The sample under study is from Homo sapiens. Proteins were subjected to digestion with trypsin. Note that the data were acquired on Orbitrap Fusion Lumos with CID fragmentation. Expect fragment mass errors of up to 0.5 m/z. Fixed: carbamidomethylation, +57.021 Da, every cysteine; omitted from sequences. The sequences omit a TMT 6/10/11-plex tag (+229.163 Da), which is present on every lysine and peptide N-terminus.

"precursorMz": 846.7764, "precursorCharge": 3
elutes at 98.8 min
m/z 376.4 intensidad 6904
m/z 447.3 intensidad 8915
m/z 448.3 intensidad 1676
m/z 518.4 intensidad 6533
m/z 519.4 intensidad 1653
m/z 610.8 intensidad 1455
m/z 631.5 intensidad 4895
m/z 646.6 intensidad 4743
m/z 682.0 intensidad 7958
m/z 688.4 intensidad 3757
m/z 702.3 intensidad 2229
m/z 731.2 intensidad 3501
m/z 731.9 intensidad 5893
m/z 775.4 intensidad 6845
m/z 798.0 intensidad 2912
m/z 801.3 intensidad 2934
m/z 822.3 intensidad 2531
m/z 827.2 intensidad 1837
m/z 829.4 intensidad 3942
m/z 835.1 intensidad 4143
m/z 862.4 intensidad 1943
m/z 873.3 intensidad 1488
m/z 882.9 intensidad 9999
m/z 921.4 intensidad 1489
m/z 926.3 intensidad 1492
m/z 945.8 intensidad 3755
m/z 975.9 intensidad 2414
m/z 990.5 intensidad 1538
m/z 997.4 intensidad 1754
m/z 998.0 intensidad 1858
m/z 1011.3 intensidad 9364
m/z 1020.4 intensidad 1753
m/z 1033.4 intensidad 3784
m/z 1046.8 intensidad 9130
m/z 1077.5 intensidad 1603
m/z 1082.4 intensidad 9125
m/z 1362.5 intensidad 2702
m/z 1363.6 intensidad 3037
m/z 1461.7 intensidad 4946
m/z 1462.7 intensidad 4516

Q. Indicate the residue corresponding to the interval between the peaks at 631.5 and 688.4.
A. The spacing of 56.9 matches glycine (G), whose residue mass is 57.0.

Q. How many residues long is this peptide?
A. Number of residues: 21.

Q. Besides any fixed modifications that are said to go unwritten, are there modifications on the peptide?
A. Yes; phosphorylation on S1.

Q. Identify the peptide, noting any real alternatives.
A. S(ph)QGPLEVAEAAVSQSSGLAAK - very high

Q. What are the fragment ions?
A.
ion	m/z
y1	376.4
y2	447.3
y2 isotope	448.3
y3	518.4
y3 isotope	519.4
b9++	610.8
y4	631.5
b10++	646.6
b11++	682.0
y5	688.4
b12++	731.2
y6 or b13++	775.4
y7	862.4
b15++	882.9
b6	921.4
b16++	926.3
b17-H2O++	945.8
y8	990.5
b19-H3PO4++	998.0
b18++	1011.3
b7	1020.4
b20-H3PO4++	1033.4
b19++	1046.8
y9	1077.5
b20++	1082.4
b11	1362.5
b12	1461.7
b12 isotope	1462.7

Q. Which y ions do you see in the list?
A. y1, y2, y3, y4, y5, y7, y8 and y9.

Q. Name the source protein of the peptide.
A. Core histone macro-H2A.2 (MACROH2A2, Q9P0M6), residues 251 to 271.

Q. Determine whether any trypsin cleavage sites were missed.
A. Missed sites: 0.

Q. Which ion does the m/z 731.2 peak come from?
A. The ion observed at m/z 731.2 is b12++. It represents the first 12 residues (SQGPLEVAEAAV), charge 2+.